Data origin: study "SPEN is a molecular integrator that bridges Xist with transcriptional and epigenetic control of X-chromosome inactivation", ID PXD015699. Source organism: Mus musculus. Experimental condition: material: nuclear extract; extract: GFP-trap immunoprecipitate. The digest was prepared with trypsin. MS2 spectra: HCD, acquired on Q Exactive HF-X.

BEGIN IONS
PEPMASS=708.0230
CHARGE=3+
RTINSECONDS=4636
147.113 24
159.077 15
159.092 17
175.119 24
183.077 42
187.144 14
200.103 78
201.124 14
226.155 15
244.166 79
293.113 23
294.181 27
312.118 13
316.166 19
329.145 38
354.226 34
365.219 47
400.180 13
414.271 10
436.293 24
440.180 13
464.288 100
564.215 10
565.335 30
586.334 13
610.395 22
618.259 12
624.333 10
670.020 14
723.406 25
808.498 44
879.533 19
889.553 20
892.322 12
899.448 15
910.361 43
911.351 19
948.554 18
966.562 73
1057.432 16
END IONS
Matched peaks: {"y1+ +K": 147.11, "y2+ +P": 244.17, "y4+ +AV": 414.27, "y6+ +PV": 610.40, "y7++ +P": 354.23, "y8+ +T": 808.50, "y9+ +A": 879.53, "y10+ +S": 966.56, "b2+ +AQ": 200.10, "b3+ +E": 329.15, "b4+ +A": 400.18, "b6+ +SM": 618.26, "b8+ +YE": 910.36, "b9+ +F": 1057.43, "y2-H2O+": 226.16, "y10-H2O+": 948.55, "b2-NH3+": 183.08, "b3-NH3+": 312.12, "int AS": 159.08, "int YE": 293.11, "int PPV": 294.18, "int PPVA": 365.22, "int YEF": 440.18, "int PPVAV": 464.29}
Best hit: AQEASMYEFVSATPPVAVPK (very strong)
Modified residues: none
Calculated mass: 2121.0452 Da
Explained intensity: 75%
Bonds covered: 14 of 19
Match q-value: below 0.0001
Protein: BRCA1-associated RING domain protein 1 (Bard1, O70445)
Organism: Mus musculus
Observed mass: 2121.047 Da